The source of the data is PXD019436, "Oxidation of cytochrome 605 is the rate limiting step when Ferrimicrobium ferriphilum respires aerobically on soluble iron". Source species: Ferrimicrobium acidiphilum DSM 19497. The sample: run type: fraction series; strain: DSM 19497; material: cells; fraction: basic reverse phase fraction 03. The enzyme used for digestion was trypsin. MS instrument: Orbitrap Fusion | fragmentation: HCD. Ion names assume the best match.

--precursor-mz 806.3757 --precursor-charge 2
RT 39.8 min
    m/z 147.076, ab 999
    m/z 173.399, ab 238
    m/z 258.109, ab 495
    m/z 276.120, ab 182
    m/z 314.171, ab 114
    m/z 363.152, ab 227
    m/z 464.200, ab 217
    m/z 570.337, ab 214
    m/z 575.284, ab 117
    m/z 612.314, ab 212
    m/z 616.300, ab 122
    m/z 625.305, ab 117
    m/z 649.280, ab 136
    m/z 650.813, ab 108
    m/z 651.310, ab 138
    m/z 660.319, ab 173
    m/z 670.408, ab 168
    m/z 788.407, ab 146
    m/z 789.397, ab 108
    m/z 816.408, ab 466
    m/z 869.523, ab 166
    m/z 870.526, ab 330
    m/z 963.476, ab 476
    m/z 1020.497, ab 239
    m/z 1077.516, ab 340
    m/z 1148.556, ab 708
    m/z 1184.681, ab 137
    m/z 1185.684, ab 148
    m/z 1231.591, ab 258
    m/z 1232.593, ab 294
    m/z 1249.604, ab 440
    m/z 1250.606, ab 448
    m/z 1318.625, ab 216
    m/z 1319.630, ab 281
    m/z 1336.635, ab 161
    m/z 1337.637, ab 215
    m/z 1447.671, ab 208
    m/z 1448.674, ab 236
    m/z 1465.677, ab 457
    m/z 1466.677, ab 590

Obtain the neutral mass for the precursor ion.
Taking the proton mass 1.00728 off the m/z and then multiplying by 2 gives 1610.737 Da.

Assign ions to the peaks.
y1 147.076
y2 276.120
y3 363.152
y4 464.200
y7 649.280
b5 612.314
b7 816.408
b8 963.476
b9 1020.497
b10 1077.516
b11 1148.556
b12 1249.604
b12 2+ 625.305
b13 1336.635
b14 1465.677
y2-H2O 258.109
b12-H2O 1231.591
b12-H2O 2+ 616.300
b13-H2O 1318.625
b14-H2O 1447.671
a7 788.407
b12-H2O isotope 1232.593
b12 isotope 1250.606
b13-H2O isotope 1319.630
b13 isotope 1337.637
b14-H2O isotope 1448.674
b14 isotope 1466.677

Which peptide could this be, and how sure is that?
1) VLDHFGFFGGATSEQ, probability 0.99

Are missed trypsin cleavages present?
None present.

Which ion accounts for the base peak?
Ion y1 is the peak at m/z 147.076: the last residue (Q), charge 1+.